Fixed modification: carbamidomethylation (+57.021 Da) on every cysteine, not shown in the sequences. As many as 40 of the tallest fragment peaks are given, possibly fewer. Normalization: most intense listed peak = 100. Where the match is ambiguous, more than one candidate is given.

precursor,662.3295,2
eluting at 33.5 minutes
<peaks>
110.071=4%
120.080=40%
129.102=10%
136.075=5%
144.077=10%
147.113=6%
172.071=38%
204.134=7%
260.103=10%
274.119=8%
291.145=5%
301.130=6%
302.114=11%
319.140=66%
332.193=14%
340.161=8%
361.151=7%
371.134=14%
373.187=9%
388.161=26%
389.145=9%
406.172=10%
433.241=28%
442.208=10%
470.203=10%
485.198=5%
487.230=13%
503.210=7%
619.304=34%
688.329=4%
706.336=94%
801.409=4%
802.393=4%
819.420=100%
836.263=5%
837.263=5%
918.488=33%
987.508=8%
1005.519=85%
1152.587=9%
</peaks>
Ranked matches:
#1 NGFSVISGETGAGK, 0.99
Formula: C56H90N16O21
Precursor error: -1.7 ppm
Bond coverage: 10 of 13
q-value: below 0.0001
Marked peaks: 819.420 (y9), 706.336 (y8), 1005.519 (y11), 319.140 (b3), 120.080 (imm. F), 172.071 (b2), 619.304 (y7), 918.488 (y10), 433.241 (y5), 388.161 (b4-H2O), 332.193 (y4), 487.230 (b5-H2O), 302.114 (b3-NH3), 406.172 (b4), 144.077 (a2), 129.102 (y1-H2O), 389.145 (b4-NH3), 1152.587 (y12), 987.508 (y11-H2O), 204.134 (y2), 147.113 (y1), 301.130 (b3-H2O), 291.145 (a3), 801.409 (y9-H2O), 802.393 (y9-NH3), 688.329 (b7-NH3)

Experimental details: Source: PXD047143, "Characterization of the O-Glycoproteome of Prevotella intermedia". The analysed material came from Prevotella intermedia ATCC 25611 = DSM 20706. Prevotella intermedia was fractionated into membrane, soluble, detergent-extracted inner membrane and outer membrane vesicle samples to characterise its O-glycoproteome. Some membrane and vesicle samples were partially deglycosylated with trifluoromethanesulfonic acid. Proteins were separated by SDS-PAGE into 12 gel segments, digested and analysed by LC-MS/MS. Recorded for this sample: strain: ATCC 25611. Digestion was done with trypsin. Measurements were performed with Orbitrap Fusion Lumos as the instrument.